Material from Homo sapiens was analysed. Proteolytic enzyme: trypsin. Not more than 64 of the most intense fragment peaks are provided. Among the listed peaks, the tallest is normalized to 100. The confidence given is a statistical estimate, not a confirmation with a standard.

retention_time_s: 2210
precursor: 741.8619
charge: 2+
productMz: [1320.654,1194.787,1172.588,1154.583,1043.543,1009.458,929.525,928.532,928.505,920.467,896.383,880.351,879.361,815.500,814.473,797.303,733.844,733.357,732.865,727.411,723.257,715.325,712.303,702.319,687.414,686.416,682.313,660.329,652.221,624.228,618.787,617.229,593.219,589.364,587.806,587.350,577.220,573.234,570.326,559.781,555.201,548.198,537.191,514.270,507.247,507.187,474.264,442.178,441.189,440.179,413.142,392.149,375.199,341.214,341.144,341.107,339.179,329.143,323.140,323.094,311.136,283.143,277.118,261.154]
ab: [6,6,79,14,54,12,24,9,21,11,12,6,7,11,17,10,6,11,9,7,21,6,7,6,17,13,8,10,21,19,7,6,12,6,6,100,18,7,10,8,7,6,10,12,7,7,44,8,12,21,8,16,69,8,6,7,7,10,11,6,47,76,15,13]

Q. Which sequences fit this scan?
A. YFEDNAGVIVNNK (confidence 99%)

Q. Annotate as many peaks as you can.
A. 587.350: y5, 1172.588: y11, 283.143: a2, 375.199: y3, 1043.543: y10, 311.136: b2, 474.264: y4, 652.221: b5-NH3, 440.179: b3, 723.257: b6-NH3, 928.505: y9, 814.473: y8, 277.118: internal FE, 1154.583: y11-H2O, 686.416: y6, 261.154: y2, 1009.458: b9, 896.383: b8, 733.357: prec-NH3++, 570.326: y5-NH3, 537.191: b4-H2O, 797.303: b7, 660.329: y12++, 732.865: prec-H2O++, 341.214: internal AGVI, 555.201: b4

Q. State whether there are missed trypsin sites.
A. No missed sites.

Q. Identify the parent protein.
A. Large ribosomal subunit protein uL14 (RPL23, P62829), residues 97 to 109.